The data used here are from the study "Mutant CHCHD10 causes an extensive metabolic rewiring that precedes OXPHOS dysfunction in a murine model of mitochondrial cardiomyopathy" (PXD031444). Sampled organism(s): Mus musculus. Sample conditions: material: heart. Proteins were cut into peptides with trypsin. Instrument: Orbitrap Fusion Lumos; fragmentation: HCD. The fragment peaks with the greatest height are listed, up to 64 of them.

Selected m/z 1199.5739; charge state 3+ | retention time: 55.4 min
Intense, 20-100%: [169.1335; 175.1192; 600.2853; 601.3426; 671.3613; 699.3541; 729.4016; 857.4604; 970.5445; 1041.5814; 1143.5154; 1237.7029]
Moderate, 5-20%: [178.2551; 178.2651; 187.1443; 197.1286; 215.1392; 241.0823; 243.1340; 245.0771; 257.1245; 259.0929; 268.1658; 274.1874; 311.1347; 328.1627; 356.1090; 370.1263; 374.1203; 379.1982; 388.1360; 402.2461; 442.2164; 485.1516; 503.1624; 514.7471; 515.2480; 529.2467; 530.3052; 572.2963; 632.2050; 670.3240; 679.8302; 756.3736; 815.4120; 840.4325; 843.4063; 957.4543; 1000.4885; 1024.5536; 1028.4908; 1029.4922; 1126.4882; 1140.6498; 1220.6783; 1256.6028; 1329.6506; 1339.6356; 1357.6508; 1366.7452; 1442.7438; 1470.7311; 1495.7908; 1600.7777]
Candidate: RGNNSAVGSNADLTIEEDEEEEPVALQQAQQVR
Assignment confidence: 0.99
Alternative assignments: none
Mods: none | Elemental formula: C146H238N46O60 | Monoisotopic mass: 3595.6986 Da | Precursor mass error: +0.3 ppm | Share of listed intensity explained: 92% | Backbone bonds with an ion: 25 of 32 | Species: Mus musculus | Residues whose order the peaks leave open: R1-N4, E16-E20
Annotation: {"169.1335": "internal-PV-CO", "175.1192": "y1", "187.1443": "internal-LT-CO", "197.1286": "internal-PV", "215.1392": "internal-LT", "241.0823": "internal-EE-H2O", "243.1340": "internal-IE", "245.0771": "internal-ED", "257.1245": "internal-QQ", "259.0929": "internal-EE", "268.1658": "internal-PVA", "274.1874": "y2", "328.1627": "internal-QQA", "356.1090": "internal-EED-H2O", "370.1263": "internal-EEE-H2O", "374.1203": "internal-EED", "388.1360": "internal-EEE", "402.2461": "y3", "442.2164": "b4", "503.1624": "internal-EEDE", "514.7471": "b11 2+", "515.2480": "b11 2+ M+1", "529.2467": "b5", "530.3052": "y4", "600.2853": "b6", "601.3426": "y5", "670.3240": "b14-H2O 2+", "671.3613": "a7", "699.3541": "b7", "729.4016": "y6", "756.3736": "b8", "815.4120": "a9", "840.4325": "y7-NH3", "843.4063": "b9", "857.4604": "y7", "957.4543": "b10", "970.5445": "y8", "1000.4885": "a11", "1024.5536": "y9-NH3", "1028.4908": "b11", "1029.4922": "b11 M+1", "1041.5814": "y9", "1126.4882": "b12-NH3", "1140.6498": "y10", "1143.5154": "b12", "1220.6783": "y11-NH3", "1237.7029": "y11", "1256.6028": "b13", "1329.6506": "a14", "1339.6356": "b14-H2O", "1357.6508": "b14", "1366.7452": "y12", "1442.7438": "a15", "1470.7311": "b15", "1495.7908": "y13"}